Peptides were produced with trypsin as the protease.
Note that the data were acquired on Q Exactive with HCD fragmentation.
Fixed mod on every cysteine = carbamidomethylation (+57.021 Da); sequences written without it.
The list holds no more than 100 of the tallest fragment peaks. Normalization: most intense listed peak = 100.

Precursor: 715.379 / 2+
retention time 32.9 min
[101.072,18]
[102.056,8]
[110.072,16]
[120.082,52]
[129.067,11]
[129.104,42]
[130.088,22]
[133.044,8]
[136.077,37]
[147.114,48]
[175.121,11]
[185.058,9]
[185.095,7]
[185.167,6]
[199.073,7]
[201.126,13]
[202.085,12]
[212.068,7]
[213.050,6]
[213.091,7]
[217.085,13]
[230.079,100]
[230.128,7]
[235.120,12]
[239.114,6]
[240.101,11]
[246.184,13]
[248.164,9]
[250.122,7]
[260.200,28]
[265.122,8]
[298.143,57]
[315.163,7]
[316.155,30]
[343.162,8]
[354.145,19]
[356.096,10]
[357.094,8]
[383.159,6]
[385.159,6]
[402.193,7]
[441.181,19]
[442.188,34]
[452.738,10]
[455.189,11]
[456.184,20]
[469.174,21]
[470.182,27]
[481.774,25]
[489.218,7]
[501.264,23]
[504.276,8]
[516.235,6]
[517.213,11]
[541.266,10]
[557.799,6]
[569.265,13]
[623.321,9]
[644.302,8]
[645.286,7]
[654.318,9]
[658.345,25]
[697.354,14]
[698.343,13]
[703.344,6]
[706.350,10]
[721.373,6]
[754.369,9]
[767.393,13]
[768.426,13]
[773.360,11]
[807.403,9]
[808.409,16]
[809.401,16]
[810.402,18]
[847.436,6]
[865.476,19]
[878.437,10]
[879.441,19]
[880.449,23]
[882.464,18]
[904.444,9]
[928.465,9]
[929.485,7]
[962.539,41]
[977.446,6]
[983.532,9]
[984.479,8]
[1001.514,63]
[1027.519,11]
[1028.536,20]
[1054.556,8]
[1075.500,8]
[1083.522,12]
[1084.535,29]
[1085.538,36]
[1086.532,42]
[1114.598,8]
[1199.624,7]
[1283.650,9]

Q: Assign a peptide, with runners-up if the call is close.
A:
  DTVLPHLYNETK [0.99]

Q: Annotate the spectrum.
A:
147.11 → y(1)
248.16 → y(2)
654.32 → y(5)
767.39 → y(6)
904.44 → y(7)
452.74 → y(7) 2+
1001.51 → y(8)
501.26 → y(8) 2+
1114.60 → y(9)
557.80 → y(9) 2+
217.09 → b(2)
316.16 → b(3)
1283.65 → b(11)
129.10 → y(1)-H2O
130.09 → y(1)-NH3
984.48 → y(8)-NH3
199.07 → b(2)-H2O
298.14 → b(3)-H2O
102.06 → immonium E
110.07 → immonium H
136.08 → immonium Y

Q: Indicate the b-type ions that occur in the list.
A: b2, b3 and b11.

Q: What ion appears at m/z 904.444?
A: m/z 904.444, ion y(7), the last 7 residues (HLYNETK), charge 1+.

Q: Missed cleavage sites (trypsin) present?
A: No missed cleavages.